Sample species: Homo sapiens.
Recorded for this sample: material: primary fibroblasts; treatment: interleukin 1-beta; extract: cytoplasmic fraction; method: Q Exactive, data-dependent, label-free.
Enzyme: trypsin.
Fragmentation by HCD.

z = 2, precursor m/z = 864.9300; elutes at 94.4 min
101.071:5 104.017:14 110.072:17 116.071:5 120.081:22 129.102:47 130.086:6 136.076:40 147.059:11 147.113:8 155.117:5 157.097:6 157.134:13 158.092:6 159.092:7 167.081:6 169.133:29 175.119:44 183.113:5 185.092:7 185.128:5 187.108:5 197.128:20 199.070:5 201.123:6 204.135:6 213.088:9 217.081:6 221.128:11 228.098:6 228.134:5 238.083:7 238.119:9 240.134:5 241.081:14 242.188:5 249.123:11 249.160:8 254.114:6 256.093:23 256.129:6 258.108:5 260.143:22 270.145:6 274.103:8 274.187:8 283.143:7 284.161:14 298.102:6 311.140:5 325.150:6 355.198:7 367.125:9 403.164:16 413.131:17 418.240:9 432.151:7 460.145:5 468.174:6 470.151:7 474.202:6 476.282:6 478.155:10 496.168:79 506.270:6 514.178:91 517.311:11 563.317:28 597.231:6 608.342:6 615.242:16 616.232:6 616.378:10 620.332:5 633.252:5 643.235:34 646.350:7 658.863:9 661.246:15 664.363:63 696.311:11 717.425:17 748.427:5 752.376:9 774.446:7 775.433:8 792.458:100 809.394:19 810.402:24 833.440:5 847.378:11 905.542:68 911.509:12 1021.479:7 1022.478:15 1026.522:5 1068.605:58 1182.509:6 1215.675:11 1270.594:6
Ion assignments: y1 +R at 175.119, y2 +V at 274.187, y4 +TT at 476.282, y5 +S at 563.317, y6 +T at 664.363, y7 +K at 792.458, y8 +I at 905.542, y9 +Y at 1068.605, y10 +F at 1215.675, y10^2+ at 608.342, y11^2+ +T at 658.863, b2 +(-17.03)-QE at 241.081, b3 +G at 298.102, b4 +D at 413.131, b5 +T at 514.178, b6 +F at 661.246, y1-NH3 at 158.092, y6-H2O at 646.350, y7-H2O at 774.446, y7-NH3 at 775.433, b5-H2O at 496.168, b6-H2O at 643.235, a2 at 213.088, a6 at 633.252, int. TV-H2O at 183.113, int. DT-H2O at 199.070, int. TV at 201.123, int. DT at 217.081, int. TF-CO at 221.128, int. IK at 242.188, int. TF at 249.123, int. GDT-H2O at 256.093, int. GDT at 274.103, int. FY-CO at 283.143, int. FY at 311.140, Q immonium at 101.071, F immonium at 120.081, Y immonium at 136.076
Peptide call: (-17.03)-QEGDTFYIKTSTTVR
Confidence: firm, 99%
Modifications: cyclisation to pyroglutamate on the N-terminus
Chemical formula: C76H117N19O27
Theoretical neutral mass: 1727.8366 Da
Precursor error: +5.1 ppm
Intensity explained: 58%
Bond coverage: 12 of 14
Source protein: Cellular retinoic acid-binding protein 2 (CRABP2, P29373)
Order not fixed by the main ion series: Q1-E2